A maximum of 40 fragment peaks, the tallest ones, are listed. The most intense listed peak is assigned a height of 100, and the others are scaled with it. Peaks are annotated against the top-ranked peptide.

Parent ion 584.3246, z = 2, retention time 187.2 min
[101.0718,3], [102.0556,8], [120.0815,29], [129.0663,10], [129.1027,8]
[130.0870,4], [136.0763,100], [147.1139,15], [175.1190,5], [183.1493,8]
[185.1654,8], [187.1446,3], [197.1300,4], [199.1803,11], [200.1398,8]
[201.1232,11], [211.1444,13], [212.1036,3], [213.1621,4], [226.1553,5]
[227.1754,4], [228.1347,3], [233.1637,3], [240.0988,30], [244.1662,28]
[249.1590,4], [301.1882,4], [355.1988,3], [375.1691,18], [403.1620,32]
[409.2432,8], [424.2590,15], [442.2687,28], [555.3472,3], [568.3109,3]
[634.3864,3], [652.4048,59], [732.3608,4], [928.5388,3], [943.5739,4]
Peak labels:
imm(Q) 101.07
y1-18 129.10
y1-17 130.09
imm(Y) 136.08
y1 147.11
int(LP-28) 183.15
int(LP) 211.14
a2 212.10
y2-18 226.16
b2 240.10
y2 244.17
a3 375.17
b3 403.16
int(PLPT) 409.24
y4-18 424.26
y4 442.27
y5 555.35
y6-18 634.39
y6 652.40
Top candidate: [Gln->pyro-Glu]-QQYLPLPTPK (prob. 99%)
Modifications: cyclisation to pyroglutamate on the N-terminus; Molecular formula: C56H86N12O15; Calculated monoisotopic mass: 1166.6336 Da; Mass error: +0.9 ppm; Matched intensity: 74%; Protein match: Heat shock 70 kDa protein 13 (HSPA13, P48723); Taxon: Homo sapiens; Observed mass: 1166.635 Da; Stretches of unproven order: Q1-Q2, P7-T8

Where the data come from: Sample: Homo sapiens. Recorded for this sample: material: cells; extract: HLA class I bound peptides (immunoprecipitation); fraction: SCX fraction 1. The spectra were recorded with HCD fragmentation.